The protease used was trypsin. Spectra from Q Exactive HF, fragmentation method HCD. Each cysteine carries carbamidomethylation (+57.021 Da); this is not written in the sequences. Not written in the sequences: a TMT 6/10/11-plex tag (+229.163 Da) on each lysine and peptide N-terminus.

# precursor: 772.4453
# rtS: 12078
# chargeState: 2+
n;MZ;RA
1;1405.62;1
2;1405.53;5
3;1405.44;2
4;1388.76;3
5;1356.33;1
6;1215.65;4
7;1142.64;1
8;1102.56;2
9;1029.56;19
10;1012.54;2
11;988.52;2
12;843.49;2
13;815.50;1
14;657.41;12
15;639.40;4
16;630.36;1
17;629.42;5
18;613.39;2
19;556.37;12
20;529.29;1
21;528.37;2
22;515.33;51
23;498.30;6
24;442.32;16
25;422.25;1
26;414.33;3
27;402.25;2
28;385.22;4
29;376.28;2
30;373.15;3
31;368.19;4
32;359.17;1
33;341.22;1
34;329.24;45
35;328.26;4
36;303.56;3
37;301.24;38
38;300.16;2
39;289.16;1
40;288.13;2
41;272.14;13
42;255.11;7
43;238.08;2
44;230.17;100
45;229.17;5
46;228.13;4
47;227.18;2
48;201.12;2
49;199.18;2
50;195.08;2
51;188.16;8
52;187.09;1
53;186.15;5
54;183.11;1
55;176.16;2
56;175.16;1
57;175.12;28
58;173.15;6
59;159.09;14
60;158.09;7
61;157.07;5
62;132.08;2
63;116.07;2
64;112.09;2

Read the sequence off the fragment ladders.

The precursor has m/z 772.4453 and charge 2+, which gives a neutral mass of 1542.876 Da.

In the y series, reading runs from the C-terminus and begins at water plus a proton (19.018):
y1 175.12: +156.10 = R
y2 289.16: +114.04 = N
y3 402.25: +113.09 = L/I
y4 515.33: +113.08 = L/I
y5 630.36: +115.03 = D
y(n) 988.52: +358.16 = unidentified residues
y(n) 1102.56: +114.04 = N
y(n) 1215.65: +113.09 = L/I
From the last y ion to the intact peptide (MH+): 328.23 = V with the terminal +229.16

b ladder from the N-terminus, baseline proton = 1.007:
b1 329.24: +328.23 = V with the terminal +229.16
b2 442.32: +113.08 = L/I
b3 556.37: +114.05 = N
b4 657.41: +101.04 = T
b5 843.49: +186.08 = W
b(n) 1029.56: +186.07 = a gap consistent with W, or A + D, or E + G
b(n) 1142.64: +113.08 = L/I
Remainder from the last b ion to MH+ minus water: 383.23 = unidentified residues

The complement of y 630.36 lies 71.04 from b 843.49: A

The peptide assignment is VINTWADILNR, for which the calculated mass is 1542.872 Da. Telling L from I takes more than these masses.

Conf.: 0.99
Interpreted peaks: 230.17 [intact tag] | 515.33 [y4] | 329.24 [b1] | 301.24 [a1] | 175.12 [y1] | 1029.56 [b7] | 442.32 [b2] | 159.09 [immonium W] | 272.14 [y2-NH3] | 657.41 [b4] | 556.37 [b3] | 158.09 [y1-NH3] | 498.30 [y4-NH3] | 629.42 [a4] | 228.13 [internal IN] | 385.22 [y3-NH3] | 639.40 [b4-H2O] | 1215.65 [y10] | 414.33 [a2] | 373.15 [internal WAD] | 1102.56 [y9] | 402.25 [y3] | 112.09 [immonium R-NH3] | 288.13 [internal TW] | 988.52 [y8] | 199.18 [internal IL-CO] | 300.16 [internal ADI] | 227.18 [internal IL] | 843.49 [b5] | 528.37 [a3] | 1012.54 [b7-NH3] | 630.36 [y5] | 289.16 [y2] | 341.22 [internal ILN] | 1142.64 [b8] | 359.17 [internal TWA] | 815.50 [a5]